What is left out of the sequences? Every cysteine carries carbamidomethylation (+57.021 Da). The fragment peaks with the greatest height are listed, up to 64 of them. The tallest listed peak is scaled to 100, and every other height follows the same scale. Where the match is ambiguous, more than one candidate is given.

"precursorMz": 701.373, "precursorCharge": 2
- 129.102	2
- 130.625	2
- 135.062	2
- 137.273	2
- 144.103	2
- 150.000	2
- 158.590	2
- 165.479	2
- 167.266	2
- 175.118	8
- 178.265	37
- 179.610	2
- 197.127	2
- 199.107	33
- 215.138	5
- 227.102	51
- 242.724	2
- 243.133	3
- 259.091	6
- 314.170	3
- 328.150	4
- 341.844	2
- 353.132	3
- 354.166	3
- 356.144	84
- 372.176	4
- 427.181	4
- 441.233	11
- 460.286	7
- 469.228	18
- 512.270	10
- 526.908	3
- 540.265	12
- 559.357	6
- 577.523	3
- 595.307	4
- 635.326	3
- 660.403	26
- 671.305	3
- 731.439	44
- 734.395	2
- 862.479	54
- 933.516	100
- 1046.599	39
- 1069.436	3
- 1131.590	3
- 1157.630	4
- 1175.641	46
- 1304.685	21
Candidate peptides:
  PEEIAMATVTALR: very strong, 99%
Share of listed intensity explained: 87%; Bonds covered: 10 of 12; Measured neutral mass: 1400.731 Da; Cleavage: one end was not made by the enzyme
Fragment matches: 175.118 -> y1, 199.107 -> a2, 215.138 -> internal EI-28, 227.102 -> b2, 243.133 -> internal EI, 259.091 -> internal EE, 314.170 -> internal EIA, 328.150 -> a3, 354.166 -> internal EEI-18, 356.144 -> b3, 372.176 -> internal EEI, 441.233 -> a4, 460.286 -> y4, 469.228 -> b4, 512.270 -> a5, 540.265 -> b5, 559.357 -> y5, 660.403 -> y6, 671.305 -> b6, 731.439 -> y7, 862.479 -> y8, 933.516 -> y9, 1046.599 -> y10, 1157.630 -> y11-18, 1175.641 -> y11, 1304.685 -> y12

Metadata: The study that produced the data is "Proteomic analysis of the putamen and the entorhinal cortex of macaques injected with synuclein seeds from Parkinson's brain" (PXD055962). Conditions of this sample: organism: Papio (baboon). Enzyme used for proteolysis: trypsin. The fragmentation method was HCD, and the measurements were made on Orbitrap Fusion Lumos.